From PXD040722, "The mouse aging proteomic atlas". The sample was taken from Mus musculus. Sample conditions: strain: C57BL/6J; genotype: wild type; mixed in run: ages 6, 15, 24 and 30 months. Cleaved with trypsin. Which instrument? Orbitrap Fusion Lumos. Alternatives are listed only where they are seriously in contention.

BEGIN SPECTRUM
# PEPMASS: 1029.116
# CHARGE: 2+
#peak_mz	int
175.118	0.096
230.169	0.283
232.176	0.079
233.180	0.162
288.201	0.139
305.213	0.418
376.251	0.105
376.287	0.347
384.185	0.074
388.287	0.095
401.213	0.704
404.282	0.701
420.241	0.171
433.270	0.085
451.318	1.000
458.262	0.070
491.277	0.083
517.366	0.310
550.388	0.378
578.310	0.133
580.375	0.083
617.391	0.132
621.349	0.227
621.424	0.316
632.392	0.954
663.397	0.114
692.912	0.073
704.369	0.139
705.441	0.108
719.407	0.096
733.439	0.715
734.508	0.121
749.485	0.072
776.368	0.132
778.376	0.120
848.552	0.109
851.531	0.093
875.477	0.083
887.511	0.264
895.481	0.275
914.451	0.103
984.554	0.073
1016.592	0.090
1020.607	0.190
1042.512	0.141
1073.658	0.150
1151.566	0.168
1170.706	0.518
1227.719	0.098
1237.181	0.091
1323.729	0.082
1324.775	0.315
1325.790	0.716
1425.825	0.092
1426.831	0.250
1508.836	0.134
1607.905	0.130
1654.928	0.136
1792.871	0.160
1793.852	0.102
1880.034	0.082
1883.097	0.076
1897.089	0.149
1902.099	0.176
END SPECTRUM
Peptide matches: {"(+304.21)-VLDTPGPPQNLAVK(+304.21)": "99%"}
Mods: a TMTpro tag on the N-terminus and a TMTpro tag on K14; Molecular formula: C81[13C]14H159N19[15N]4O26; Theoretical neutral mass: 2056.2178 Da; Matched intensity: 52%; Bond coverage: 12 of 13; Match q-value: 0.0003; Protein: Titin (Ttn, A2ASS6); Position in protein: 25901-25914
Interpreted peaks:
ion	m/z
y1	451.318
b3	632.392
b4	733.439
b1	404.282
y8	1170.706
tag ion	305.213
y2	550.388
a1	376.287
y3	621.424
y10	1324.775
b2	517.366
b6	887.511
prec-NH3++	1020.607
y7	1073.658
y4	734.508
y5	848.552
a4	705.441
y9	1227.719
y11	1425.825
b10	1323.729
b7	984.554